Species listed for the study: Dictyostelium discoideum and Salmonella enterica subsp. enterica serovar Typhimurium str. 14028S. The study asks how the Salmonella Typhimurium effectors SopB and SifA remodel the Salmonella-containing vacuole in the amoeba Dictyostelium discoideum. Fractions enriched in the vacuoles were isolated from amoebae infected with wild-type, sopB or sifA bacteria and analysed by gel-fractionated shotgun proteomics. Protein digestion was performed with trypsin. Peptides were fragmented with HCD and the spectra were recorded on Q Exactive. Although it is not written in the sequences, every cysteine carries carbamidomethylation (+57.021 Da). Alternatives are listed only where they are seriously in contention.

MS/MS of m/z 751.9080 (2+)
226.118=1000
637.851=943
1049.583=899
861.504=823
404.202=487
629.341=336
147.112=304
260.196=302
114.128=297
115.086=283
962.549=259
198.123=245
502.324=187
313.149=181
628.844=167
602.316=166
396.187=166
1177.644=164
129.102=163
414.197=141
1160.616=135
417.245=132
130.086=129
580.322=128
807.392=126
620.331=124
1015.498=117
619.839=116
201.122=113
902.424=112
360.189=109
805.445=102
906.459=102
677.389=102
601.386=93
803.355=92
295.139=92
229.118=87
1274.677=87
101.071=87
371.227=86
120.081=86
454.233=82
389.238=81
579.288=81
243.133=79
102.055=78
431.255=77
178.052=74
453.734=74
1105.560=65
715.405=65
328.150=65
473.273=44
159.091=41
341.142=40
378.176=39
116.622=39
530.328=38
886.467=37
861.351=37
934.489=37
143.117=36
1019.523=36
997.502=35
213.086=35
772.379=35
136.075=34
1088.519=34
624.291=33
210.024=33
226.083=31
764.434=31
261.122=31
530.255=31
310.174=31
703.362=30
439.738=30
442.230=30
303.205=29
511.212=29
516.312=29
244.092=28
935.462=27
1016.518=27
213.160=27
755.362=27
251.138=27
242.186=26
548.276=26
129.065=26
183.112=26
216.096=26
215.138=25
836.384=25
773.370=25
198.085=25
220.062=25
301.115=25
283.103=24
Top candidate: LDPQSTPYVLEIK
Match confidence: near certain, 99%
Runners-up: nothing close
Mods: none | Chemical formula: C69H111N15O22 | Cleavages seen: 10 of 12 | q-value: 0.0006 | Protein's organism: Dictyostelium discoideum | Neutral mass: 1501.801 Da | Residues the ladder does not order: L1-D2, P7-Y8
Annotation: 147.112 y1; 260.196 y2; 389.238 y3; 502.324 y4; 601.386 y5; 861.504 y7; 431.255 y7^2; 962.549 y8; 1049.583 y9; 1177.644 y10; 637.851 y11^2; 229.118 b2; 902.424 b8; 129.102 y1-18; 130.086 y1-17; 242.186 y2-18; 371.227 y3-18; 1160.616 y10-17; 580.322 y10-18^2; 628.844 y11-18^2; 629.341 y11-17^2; 624.291 b6-18; 201.122 a2; 198.085 internal-QS-18; 198.123 internal-PQ-28; 213.086 internal-DP; 213.160 internal-VL; 215.138 internal-LE-28; 216.096 internal-QS; 226.118 internal-PQ; 243.133 internal-LE; 261.122 internal-PY; 295.139 internal-PQS-18; 313.149 internal-PQS; 341.142 internal-DPQ; 360.189 internal-PYV; 414.197 internal-PQST; 473.273 internal-PYVL; 602.316 internal-PYVLE; 715.405 internal-PYVLEI; 101.071 Imm-Q; 102.055 Imm-E; 136.075 Imm-Y